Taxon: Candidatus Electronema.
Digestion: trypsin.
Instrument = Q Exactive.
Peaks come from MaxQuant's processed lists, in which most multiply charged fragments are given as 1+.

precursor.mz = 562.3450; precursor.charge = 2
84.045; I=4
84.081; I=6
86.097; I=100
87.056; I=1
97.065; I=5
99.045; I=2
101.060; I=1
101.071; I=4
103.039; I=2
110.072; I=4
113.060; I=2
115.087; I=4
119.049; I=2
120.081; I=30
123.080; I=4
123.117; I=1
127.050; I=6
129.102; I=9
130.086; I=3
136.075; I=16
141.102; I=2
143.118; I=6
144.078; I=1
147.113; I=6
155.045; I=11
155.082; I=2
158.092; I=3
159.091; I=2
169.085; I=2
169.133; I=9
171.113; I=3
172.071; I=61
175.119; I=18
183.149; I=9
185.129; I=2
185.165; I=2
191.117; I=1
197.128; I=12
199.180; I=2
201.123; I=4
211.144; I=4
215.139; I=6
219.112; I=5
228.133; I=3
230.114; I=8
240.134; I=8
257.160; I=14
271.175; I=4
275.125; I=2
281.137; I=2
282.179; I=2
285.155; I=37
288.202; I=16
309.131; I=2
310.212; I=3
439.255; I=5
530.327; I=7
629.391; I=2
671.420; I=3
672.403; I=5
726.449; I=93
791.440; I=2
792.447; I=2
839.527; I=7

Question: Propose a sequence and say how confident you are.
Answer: GNIIPVIELR
Est. probability: 0.99
Lower-ranked matches: none found

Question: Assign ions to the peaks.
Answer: 175.119 = y1, 288.202 = y2, 530.327 = y4, 629.391 = y5, 726.449 = y6, 839.527 = y7, 172.071 = b2, 285.155 = b3, 158.092 = y1-17, 271.175 = y2-17, 155.045 = b2-17, 144.078 = a2, 257.160 = a3, 169.133 = int(PV-28), 183.149 = int(IP-28), 197.128 = int(PV), 211.144 = int(IP), 228.133 = int(NI), 310.212 = int(IPV), 439.255 = int(PVIE), 84.045 = E-18 immonium, 86.097 = L/I immonium, 87.056 = N immonium

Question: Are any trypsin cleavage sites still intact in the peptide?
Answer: Missed cleavages: none.

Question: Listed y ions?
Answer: y1, y2, y4, y5, y6 and y7.

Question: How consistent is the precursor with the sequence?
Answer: The calculated m/z comes out at 562.3453, for an error of -0.6 ppm.